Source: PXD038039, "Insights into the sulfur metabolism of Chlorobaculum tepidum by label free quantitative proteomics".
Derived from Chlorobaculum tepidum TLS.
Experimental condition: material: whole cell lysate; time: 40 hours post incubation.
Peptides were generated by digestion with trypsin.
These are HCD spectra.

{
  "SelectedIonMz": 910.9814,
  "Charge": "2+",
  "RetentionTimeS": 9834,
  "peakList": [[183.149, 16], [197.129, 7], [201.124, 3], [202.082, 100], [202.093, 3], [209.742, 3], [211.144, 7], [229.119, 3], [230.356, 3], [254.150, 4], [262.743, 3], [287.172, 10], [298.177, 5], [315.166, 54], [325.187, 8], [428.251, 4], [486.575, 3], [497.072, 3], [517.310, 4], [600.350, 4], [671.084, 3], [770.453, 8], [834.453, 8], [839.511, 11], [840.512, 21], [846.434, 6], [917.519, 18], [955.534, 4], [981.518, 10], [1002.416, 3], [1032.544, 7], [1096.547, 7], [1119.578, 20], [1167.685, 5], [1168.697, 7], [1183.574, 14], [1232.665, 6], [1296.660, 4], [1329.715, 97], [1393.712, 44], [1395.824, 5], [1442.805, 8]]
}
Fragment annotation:
ion	m/z
y4	517.310
y7	834.453
y8	981.518
y9	1096.547
y10	1183.574
y11	1296.660
y12	1393.712
b2	202.082
b3	315.166
b4	428.251
y5-CH4SO	600.350
y7-CH4SO	770.453
y8-CH4SO	917.519
y9-CH4SO	1032.544
y10-CH4SO	1119.578
y11-CH4SO	1232.665
y12-CH4SO	1329.715
y13-CH4SO	1442.805
a3	287.172
int LP-CO	183.149
int LS	201.124
int LP	211.144
int PLS	298.177
Rank 1: SNILPLSDFGIM[Oxidation]QITR, probability 99%
Modifications: oxidation on M12
Chemical formula: C80H133N21O25S
Calculated monoisotopic mass: 1819.9502 Da
Explained intensity: 81%
Cleavages seen: 9 of 15
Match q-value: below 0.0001
Protein's organism: Chlorobaculum tepidum
Residues the ladder does not order: S1-N2, G10-M12, Q13-R16